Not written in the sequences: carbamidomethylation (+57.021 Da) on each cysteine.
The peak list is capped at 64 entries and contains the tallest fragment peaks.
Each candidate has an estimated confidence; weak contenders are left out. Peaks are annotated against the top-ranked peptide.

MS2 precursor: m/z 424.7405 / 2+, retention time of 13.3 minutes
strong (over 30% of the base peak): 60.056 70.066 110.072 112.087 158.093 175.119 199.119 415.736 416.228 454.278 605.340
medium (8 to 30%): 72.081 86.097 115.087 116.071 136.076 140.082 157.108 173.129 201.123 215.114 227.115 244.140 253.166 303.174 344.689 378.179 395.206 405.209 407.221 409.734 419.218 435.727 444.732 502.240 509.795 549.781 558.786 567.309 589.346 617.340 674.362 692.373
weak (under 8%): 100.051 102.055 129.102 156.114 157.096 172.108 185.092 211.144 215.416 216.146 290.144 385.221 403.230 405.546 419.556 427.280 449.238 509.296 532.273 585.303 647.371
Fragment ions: 175.119 y1, 395.206 y3, 605.340 y5, 303.174 y5++, 692.373 y6, 244.140 b2, 454.278 b4, 617.340 b5, 674.362 b6, 157.108 y1-H2O, 158.093 y1-NH3, 215.114 y2-NH3, 378.179 y3-NH3, 227.115 b2-NH3, 216.146 a2, 589.346 a5, 415.736 p-H2O++, 416.228 p-NH3++, 157.096 int. SP-CO, 185.092 int. SP, 211.144 int. PL, 70.066 imm P, 86.097 imm L/I, 112.087 imm R-NH3, 136.076 imm Y
Assignment: RSPLYGR (0.99)
Molecular formula: C37H61N13O10; Precursor mass error: +0.0 ppm; Bond coverage: 5 of 6; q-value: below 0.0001; Taxon: Frankia alni

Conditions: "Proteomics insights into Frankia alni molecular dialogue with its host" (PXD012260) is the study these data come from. The biological source of the sample is Frankia alni ACN14a. Recorded for this sample: strain: ACN14a. Proteolysis: trypsin. The measurements were made on Q Exactive.